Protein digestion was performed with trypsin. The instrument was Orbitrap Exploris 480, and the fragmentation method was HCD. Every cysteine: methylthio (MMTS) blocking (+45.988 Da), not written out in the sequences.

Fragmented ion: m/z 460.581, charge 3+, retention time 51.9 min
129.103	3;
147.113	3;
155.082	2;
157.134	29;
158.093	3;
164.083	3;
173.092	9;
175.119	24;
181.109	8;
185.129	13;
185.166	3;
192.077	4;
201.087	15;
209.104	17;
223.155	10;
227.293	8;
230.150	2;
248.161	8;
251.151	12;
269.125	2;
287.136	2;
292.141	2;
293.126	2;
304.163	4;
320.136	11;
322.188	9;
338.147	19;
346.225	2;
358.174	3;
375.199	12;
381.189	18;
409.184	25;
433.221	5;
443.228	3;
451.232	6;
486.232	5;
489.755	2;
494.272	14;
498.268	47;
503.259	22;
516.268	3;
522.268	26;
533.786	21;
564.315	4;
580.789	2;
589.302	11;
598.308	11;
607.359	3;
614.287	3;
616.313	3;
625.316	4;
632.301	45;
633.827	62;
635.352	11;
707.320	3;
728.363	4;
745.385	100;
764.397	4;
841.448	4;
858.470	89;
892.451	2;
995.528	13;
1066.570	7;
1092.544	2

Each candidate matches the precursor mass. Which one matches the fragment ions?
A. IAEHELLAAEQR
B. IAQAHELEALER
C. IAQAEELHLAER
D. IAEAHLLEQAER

Option D.

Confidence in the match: 99%
Fragment annotation:
ion	m/z
a2	157.134
y1-NH3	158.093
int AE-CO	173.092
y1	175.119
int AH-CO	181.109
b2	185.129
int AE	201.087
int AH	209.104
int HL-CO	223.155
int HL	251.151
y2-NH3	287.136
y2	304.163
int EAH-H2O	320.136
int AHL	322.188
int EAH	338.147
y3-NH3	358.174
y3	375.199
int AEAH	409.184
int EAHL	451.232
y4-NH3	486.232
y8-NH3++	489.755
b9-H2O++	494.272
y8++	498.268
y4	503.259
b5	522.268
y9++	533.786
y10-H2O++	589.302
y10++	598.308
a6	607.359
y5-H2O	614.287
y11-NH3++	625.316
y5	632.301
y11++	633.827
b6	635.352
y6-NH3	728.363
y6	745.385
y7-NH3	841.448
y7	858.470
y8	995.528
y9	1066.570